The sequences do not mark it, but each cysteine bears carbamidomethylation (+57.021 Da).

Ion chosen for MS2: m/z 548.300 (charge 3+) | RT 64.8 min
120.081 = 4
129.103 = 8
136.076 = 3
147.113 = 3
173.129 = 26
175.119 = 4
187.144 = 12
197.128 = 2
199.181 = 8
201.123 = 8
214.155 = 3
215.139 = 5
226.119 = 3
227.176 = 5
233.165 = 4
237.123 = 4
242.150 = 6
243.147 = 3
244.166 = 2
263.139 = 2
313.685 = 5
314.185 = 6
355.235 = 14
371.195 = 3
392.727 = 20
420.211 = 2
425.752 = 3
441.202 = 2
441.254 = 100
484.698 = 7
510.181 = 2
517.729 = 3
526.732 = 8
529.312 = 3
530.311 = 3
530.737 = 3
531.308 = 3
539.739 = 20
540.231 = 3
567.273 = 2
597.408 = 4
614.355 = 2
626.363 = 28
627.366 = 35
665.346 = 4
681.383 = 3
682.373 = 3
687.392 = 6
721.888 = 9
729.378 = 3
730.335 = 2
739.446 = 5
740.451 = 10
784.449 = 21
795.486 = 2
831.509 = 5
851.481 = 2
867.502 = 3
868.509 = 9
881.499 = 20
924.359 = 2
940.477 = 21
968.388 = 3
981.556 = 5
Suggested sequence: TVLFNKPLYFSGEK
Confidence in the match: 99%
Backbone bonds with an ion: 7 of 13
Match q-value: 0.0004
Neutral mass: 1641.878 Da
Order not fixed by the main ion series: T1-V2, F4-K6, P7-L8, S11-E13
Identified fragments:
y1 147.113
y4 420.211
y5 567.273
y6 730.335
y8 940.477
y11(2+) 665.346
y12(2+) 721.888
b2 201.123
y1-18 129.103
a2 173.129
imm F 120.081
imm Y 136.076

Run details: Derived from Moorella thermoacetica ATCC 39073. Conditions of this sample: strain: ATCC 39073. Digestion enzyme: trypsin. Spectra from Orbitrap Fusion Lumos, fragmentation method HCD.